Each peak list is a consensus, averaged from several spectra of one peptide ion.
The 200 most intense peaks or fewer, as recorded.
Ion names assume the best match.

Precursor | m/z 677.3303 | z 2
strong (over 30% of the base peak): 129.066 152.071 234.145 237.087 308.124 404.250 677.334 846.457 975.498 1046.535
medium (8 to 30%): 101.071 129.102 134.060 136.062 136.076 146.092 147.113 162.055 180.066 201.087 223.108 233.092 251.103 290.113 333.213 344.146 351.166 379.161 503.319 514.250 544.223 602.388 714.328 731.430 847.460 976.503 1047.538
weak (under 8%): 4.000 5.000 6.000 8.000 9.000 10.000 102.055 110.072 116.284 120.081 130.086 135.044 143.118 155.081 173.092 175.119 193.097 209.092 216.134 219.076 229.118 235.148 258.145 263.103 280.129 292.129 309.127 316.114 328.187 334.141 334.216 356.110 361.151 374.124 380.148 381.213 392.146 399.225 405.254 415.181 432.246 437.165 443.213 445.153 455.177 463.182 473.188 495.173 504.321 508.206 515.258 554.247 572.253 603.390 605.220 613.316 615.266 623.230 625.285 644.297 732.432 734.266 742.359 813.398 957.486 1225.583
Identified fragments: 147.113 [y1+] | 234.145 [y2+] | 333.213 [y3+] | 404.250 [y4+] | 503.319 [y5+] | 602.388 [y6+] | 731.430 [y7+] | 846.457 [y8+] | 975.498 [y9+] | 1046.535 [y10+] | 129.066 [b2+] | 308.124 [b3+] | 379.161 [b4+] | 508.206 [b5+] | 623.230 [b6+] | 129.102 [y1-H2O+] | 130.086 [y1-NH3+] | 216.134 [y2-H2O+] | 957.486 [y9-H2O+] | 290.113 [b3-H2O+] | 361.151 [b4-H2O+] | 605.220 [b6-H2O+] | 734.266 [b7-H2O+] | 101.071 [a2+] | 280.129 [a3+] | 351.166 [a4+] | 677.334 [parent++] | 173.092 [int AE-CO] | 201.087 [int AE] | 209.092 [int GY[+15.9949]-CO] | 223.108 [int Y[+15.9949]A-CO] | 229.118 [int EV] | 237.087 [int GY[+15.9949]] | 251.103 [int Y[+15.9949]A] | 258.145 [int AVS] | 316.114 [int AED] | 328.187 [int EVV] | 344.146 [int DEV] | 356.110 [int EDE-H2O] | 374.124 [int EDE] | 380.148 [int Y[+15.9949]AE] | 399.225 [int EVVA] | 437.165 [int GY[+15.9949]AE] | 443.213 [int DEVV] | 445.153 [int AEDE] | 473.188 [int EDEV] | 495.173 [int Y[+15.9949]AED] | 102.055 [Imm-E] | 136.076 [Imm-Y] | 235.148 [y2+ isotope] | 309.127 [b3+ isotope] | 334.216 [y3+ isotope] | 405.254 [y4+ isotope] | 504.321 [y5+ isotope] | 603.390 [y6+ isotope] | 732.432 [y7+ isotope] | 847.460 [y8+ isotope] | 976.503 [y9+ isotope] | 1047.538 [y10+ isotope]
Likeliest peptide: AGY[+15.9949]AEDEVVAVSK (confident)
Modifications: oxidation on Y3 | Matched intensity: 73% | From protein: Autonomous glycyl radical cofactor (grcA, P68066) | Species: Escherichia coli | Order taken from the database: A1-G2

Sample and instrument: The biological material was derived from Escherichia coli. Fragment ions were generated by HCD.